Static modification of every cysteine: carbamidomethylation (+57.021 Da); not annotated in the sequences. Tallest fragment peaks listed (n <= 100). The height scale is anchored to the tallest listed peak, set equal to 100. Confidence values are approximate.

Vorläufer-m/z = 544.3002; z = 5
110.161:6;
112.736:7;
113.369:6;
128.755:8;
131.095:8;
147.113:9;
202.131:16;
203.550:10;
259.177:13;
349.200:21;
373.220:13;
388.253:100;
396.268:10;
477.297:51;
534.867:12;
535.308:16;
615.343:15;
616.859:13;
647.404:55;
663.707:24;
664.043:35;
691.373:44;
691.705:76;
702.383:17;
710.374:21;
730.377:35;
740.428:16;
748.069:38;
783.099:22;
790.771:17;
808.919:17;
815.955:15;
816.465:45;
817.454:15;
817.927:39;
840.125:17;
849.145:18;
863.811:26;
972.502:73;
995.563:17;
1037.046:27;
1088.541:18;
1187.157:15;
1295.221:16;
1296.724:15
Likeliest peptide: LQNELDNVSTLLEEAEKKGIKFAK - near certain
Modifications: none
Intensity explained: 61%
Backbone bonds with an ion: 12 of 23
Taxon: Homo sapiens
Precursor neutral mass: 2716.465 Da
Residues the ladder does not order: L1-Q2, E4-L5, N7-E13, E14-K17
Explained peaks:
388.253,z_7^2
691.705,c_18^3 M+1
972.502,c_17^2
647.404,z_6
477.297,z_4
691.373,c_18^3
748.069,c_20^3
664.043,z_18^3 M+1
730.377,c_6
663.707,z_18^3
349.200,z_3
710.374,c_19^3
790.771,c_21^3
202.131,z_2
615.343,c_5
373.220,c_3
616.859,z_11^2
259.177,c_2
147.113,y_1
131.095,z_1

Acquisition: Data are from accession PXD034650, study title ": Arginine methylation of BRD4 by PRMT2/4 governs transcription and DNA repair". Sample from Homo sapiens. Sample details: strain: HEK293T; material: Myc-BRD4 immunoprecipitate gel band; genotype: overexpression of Myc-BRD4. Proteins were digested with trypsin. Instrument: Orbitrap Fusion Lumos (fragmentation by ETD).